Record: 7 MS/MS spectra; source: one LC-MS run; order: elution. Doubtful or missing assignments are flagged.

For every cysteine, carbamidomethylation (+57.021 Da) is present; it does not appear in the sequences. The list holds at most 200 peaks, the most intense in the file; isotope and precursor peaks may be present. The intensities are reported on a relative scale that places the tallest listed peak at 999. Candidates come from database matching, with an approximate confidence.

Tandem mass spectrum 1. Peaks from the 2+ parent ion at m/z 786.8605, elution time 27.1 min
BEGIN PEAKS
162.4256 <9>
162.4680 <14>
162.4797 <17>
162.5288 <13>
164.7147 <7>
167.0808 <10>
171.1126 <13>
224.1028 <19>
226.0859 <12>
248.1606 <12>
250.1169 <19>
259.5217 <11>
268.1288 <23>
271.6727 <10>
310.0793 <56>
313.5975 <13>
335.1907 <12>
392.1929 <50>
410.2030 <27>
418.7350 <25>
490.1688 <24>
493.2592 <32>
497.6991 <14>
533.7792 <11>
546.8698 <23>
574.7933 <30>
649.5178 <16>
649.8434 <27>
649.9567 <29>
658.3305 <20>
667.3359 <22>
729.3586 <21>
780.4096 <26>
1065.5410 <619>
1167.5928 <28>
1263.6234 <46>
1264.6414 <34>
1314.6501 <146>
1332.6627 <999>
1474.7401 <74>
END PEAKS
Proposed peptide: AAS[+79.9663]PTPSTTSVSASTK
Confidence: high
Fragment annotation: 1332.6627 [y14-H3PO4], 1065.5410 [y11], 310.0793 [b3], 1263.6234 [y13], 493.2592 [y5], 574.7933 [y12-H2O(2+)], 410.2030 [b5-H3PO4], 780.4096 [y8], 490.1688 [b5-H2O], 248.1606 [y2], 335.1907 [y3]

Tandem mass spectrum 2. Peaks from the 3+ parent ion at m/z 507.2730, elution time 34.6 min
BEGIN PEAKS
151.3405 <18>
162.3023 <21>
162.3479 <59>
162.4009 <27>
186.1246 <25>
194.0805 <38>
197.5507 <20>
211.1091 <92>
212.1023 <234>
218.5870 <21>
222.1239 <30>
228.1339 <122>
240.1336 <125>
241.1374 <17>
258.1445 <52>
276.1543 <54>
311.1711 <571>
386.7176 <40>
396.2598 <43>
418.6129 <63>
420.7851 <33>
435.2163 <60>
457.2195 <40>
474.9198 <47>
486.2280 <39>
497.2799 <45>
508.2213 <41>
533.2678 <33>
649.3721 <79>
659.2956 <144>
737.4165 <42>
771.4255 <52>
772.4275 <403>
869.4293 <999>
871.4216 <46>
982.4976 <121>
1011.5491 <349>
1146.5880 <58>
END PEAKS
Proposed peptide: VQPNVIPIHCTNK
Confidence: high
Fragment annotation: 869.4293 [y7], 311.1711 [internal PNV], 659.2956 [y5], 228.1339 [b2], 982.4976 [y8], 211.1091 [b2-NH3], 435.2163 [y7(2+)]

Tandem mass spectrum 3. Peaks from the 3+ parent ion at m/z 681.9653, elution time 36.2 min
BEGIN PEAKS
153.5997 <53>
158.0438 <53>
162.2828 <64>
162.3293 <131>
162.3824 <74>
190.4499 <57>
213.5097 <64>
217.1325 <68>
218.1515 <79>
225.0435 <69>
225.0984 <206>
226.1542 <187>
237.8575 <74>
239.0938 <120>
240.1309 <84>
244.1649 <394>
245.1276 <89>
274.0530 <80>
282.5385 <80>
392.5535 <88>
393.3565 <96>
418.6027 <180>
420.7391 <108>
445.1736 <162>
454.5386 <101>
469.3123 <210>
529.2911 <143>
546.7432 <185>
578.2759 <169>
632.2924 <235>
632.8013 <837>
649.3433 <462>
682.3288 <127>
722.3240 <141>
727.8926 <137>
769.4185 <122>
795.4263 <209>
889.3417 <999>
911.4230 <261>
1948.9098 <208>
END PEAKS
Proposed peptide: SHNFSSNDPFSSTS[+79.9663]PKPK
Confidence: moderate
Other possibilities: SHNFSSNDPFSS[+79.9663]TSPKPK, very low; SHNFSSNDPFS[+79.9663]STSPKPK, very low; SHNFSSNDPFSST[+79.9663]SPKPK, very low
The peaks do not settle the modification site.
Fragment annotation under the best match: 889.3417 [b8], 244.1649 [y2], 911.4230 [y8], 469.3123 [y4], 225.0984 [b2], 226.1542 [y2-H2O], 578.2759 [y10(2+)], 445.1736 [b8(2+)], 529.2911 [y10-H3PO4(2+)]

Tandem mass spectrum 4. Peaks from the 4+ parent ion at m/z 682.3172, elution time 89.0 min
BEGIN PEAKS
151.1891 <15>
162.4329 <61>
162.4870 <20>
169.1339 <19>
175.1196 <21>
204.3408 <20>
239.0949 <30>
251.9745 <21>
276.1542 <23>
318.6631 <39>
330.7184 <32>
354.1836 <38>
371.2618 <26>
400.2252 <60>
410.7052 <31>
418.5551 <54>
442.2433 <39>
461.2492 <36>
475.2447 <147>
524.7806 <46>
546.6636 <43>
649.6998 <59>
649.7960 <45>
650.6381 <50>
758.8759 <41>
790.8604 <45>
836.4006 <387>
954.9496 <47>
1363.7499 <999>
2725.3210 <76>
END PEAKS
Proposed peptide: ARVDHGAEIVM[+15.9949]EALRLS[+79.9663]GGTS[+79.9663]PQR
Confidence: low
Other possibilities: ARVDHGAEIVM[+15.9949]EALRLSGGT[+79.9663]S[+79.9663]PQR, very low; ARVDHGAEIVM[+15.9949]EALRLS[+79.9663]GGT[+79.9663]SPQR, very low
The peaks do not settle the modification site.
Fragment annotation under the best match: 836.4006 [b8], 475.2447 [b9(2+)], 400.2252 [y3], 524.7806 [b10(2+)], 790.8604 [y14-H3PO4(2+)], 442.2433 [b4], 318.6631 [b6(2+)], 354.1836 [b7(2+)], 175.1196 [y1]

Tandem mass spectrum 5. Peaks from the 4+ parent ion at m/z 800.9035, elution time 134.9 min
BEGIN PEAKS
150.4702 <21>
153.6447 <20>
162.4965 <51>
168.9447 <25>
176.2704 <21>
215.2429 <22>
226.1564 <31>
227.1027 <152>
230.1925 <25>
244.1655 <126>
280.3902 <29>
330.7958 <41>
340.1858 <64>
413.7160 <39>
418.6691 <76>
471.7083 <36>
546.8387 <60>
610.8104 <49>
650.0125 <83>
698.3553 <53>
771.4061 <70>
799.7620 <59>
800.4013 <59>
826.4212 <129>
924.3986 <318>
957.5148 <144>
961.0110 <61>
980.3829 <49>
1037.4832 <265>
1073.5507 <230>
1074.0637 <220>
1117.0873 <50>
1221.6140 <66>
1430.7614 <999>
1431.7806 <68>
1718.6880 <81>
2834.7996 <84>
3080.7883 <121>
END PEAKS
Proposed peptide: RQFS[+79.9663]IETLPELFTQPLGYGQSPHLHPK
Confidence: low
Fragment annotation: 1430.7614 [y13], 924.3986 [b7-H2O], 1037.4832 [b8-H2O], 1073.5507 [y19(2+)], 227.1027 [internal PE], 957.5148 [b8-H3PO4], 244.1655 [y2], 771.4061 [y14-NH3(2+)], 340.1858 [internal LPE], 610.8104 [y11(2+)], 471.7083 [b7(2+)], 226.1564 [y2-H2O]

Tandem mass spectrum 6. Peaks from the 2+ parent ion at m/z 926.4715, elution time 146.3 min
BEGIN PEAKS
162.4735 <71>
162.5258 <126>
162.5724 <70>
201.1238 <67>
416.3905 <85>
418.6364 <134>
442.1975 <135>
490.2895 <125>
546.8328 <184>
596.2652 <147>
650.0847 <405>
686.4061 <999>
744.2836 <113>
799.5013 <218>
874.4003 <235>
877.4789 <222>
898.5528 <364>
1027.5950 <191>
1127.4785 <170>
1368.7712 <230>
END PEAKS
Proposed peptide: TAS[+79.9663]GSLDIEVIPVTIEK
Confidence: low
Other possibilities: TASGS[+79.9663]LDIEVIPVTIEK, very low; T[+79.9663]ASGSLDIEVIPVTIEK, very low
The peaks do not settle the modification site.
Fragment annotation under the best match: 686.4061 [y6], 898.5528 [y8], 1368.7712 [y12], 877.4789 [p-H3PO4(2+)], 799.5013 [y7], 1027.5950 [y9], 490.2895 [y4], 201.1238 [internal SL]

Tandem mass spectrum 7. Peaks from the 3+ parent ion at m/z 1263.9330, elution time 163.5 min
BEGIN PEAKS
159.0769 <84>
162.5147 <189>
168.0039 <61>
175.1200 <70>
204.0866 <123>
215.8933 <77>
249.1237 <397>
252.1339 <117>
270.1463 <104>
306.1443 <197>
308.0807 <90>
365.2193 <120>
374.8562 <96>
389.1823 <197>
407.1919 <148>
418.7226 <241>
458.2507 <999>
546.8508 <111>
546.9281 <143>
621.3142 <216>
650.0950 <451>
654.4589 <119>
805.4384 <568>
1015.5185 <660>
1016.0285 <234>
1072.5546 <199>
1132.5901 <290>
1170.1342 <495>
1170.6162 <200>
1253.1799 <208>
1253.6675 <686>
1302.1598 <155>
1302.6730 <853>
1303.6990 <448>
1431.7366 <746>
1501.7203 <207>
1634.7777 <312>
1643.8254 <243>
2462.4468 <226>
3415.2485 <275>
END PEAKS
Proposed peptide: SAFTPATLSGSS[+79.9663]PS[+79.9663]PVLGQGEKVEGLQAQALYPWR
Confidence: low
Other possibilities: SAFTPATLS[+79.9663]GSSPS[+79.9663]PVLGQGEKVEGLQAQALYPWR, very low; SAFTPAT[+79.9663]LSGSSPS[+79.9663]PVLGQGEKVEGLQAQALYPWR, very low; SAFTPATLSGS[+79.9663]SPS[+79.9663]PVLGQGEKVEGLQAQALYPWR, very low
The peaks do not settle the modification site.
Fragment annotation under the best match: 458.2507 [y3], 1302.6730 [y11], 1431.7366 [y12], 1015.5185 [y18(2+)], 805.4384 [y6], 1170.1342 [y21(2+)], 249.1237 [internal FT], 1634.7777 [y30-H2O(2+)], 1132.5901 [y9], 1016.0285 [y18(2+) isotope], 621.3142 [y4], 1253.1799 [y23-H3PO4(2+)], 306.1443 [b3], 389.1823 [b4-H2O], 1302.1598 [y23(2+)], 407.1919 [b4], 252.1339 [internal TPA-H2O], 270.1463 [internal TPA], 159.0769 [b2], 175.1200 [y1]

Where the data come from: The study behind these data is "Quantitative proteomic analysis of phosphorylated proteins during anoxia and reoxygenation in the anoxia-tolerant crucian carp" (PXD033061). The sample was prepared from Carassius carassius. The study asks how protein phosphorylation in the brain and liver of the anoxia-tolerant crucian carp changes during anoxia and reoxygenation. Fish were kept 5 days in normoxia, 5 days in anoxia, or 5 days in anoxia followed by 1 day of reoxygenation, and phosphopeptides were quantified label-free. This deposit holds only brain runs. Experimental condition: material: brain; extract: phosphopeptides (TiO2 enrichment). Proteins were proteolysed with trypsin. Which instrument? Q Exactive.